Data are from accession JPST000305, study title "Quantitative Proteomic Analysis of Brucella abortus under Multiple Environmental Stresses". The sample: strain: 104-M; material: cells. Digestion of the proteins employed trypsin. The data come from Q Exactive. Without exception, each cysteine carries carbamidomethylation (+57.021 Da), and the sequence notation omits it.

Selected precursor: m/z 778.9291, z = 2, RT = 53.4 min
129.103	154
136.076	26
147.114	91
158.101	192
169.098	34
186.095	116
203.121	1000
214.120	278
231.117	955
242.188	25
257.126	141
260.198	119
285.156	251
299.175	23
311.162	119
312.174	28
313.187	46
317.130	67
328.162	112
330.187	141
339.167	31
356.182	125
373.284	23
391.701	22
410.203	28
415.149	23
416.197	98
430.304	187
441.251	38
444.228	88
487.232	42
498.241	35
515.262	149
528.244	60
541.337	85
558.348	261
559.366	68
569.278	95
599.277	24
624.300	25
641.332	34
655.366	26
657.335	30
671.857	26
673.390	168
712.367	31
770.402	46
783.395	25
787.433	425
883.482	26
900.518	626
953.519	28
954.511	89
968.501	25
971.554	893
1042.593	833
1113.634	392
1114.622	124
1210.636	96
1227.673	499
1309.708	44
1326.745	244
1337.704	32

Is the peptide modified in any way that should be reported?
No, none to report.

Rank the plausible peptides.
MVVNAAALNDQGLIK
Estimated confidence: confident

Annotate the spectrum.
129.10 y1-H2O; 147.11 y1; 203.12 a2; 214.12 internal VN; 231.12 b2; 242.19 y2-H2O; 257.13 internal NAA; 260.20 y2; 285.16 internal VNA; 299.18 internal ALN; 312.17 b3-H2O; 313.19 internal VVN; 328.16 internal NAAA; 330.19 b3; 373.28 y3; 430.30 y4; 444.23 b4; 498.24 b5-NH3; 515.26 b5; 541.34 y5-NH3; 569.28 b6-NH3; 657.34 b7; 673.39 y6; 787.43 y7; 900.52 y8; 971.55 y9; 1042.59 y10; 1113.63 y11; 1210.64 y12-NH3; 1227.67 y12; 1309.71 y13-NH3; 1326.75 y13

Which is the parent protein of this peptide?
Tyrosine--tRNA ligase (tyrS, Q57DI5), residues 389 to 403.